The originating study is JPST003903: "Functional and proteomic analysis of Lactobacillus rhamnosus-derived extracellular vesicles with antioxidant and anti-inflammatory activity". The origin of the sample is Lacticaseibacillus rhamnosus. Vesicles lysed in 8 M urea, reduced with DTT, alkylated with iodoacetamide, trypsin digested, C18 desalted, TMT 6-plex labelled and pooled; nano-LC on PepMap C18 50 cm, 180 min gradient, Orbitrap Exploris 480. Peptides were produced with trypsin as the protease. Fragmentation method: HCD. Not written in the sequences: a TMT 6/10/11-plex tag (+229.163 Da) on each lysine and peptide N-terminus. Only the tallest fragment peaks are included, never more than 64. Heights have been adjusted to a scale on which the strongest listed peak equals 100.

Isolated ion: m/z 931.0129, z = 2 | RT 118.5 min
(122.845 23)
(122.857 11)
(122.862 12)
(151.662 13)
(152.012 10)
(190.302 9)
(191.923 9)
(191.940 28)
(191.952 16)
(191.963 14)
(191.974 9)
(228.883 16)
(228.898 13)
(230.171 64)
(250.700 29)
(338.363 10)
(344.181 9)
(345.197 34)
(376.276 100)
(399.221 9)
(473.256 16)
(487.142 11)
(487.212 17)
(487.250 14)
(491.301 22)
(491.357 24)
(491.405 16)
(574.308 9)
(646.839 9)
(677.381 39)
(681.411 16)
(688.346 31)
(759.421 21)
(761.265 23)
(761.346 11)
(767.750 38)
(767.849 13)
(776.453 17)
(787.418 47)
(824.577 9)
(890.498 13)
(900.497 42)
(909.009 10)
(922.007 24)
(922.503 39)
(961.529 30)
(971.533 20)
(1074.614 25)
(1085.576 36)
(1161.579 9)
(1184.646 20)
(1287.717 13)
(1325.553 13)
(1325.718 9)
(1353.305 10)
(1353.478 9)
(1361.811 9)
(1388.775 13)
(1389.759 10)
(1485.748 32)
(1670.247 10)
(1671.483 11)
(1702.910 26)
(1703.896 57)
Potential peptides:
#1 DQTNVIANVWDK (0.99)
Modified residues: only the fixed ones
Calculated monoisotopic mass: 1860.0147 Da
Mass error: -1.9 ppm
Intensity explained: 53%
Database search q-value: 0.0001
Neutral mass: 1860.011 Da
Residues whose order the peaks leave open: none
Assigned peaks:
376.276: y1
491.301: y2
677.381: y3
776.453: y4
890.498: y5
961.529: y6
1074.614: y7
1287.717: y9
1388.775: y10
345.197: b1
473.256: b2
574.308: b3
688.346: b4
787.418: b5
900.497: b6
971.533: b7
1085.576: b8
1184.646: b9
1485.748: b11
759.421: y4-NH3
922.007: parent-H2O++
922.503: parent-NH3++
230.171: tag ion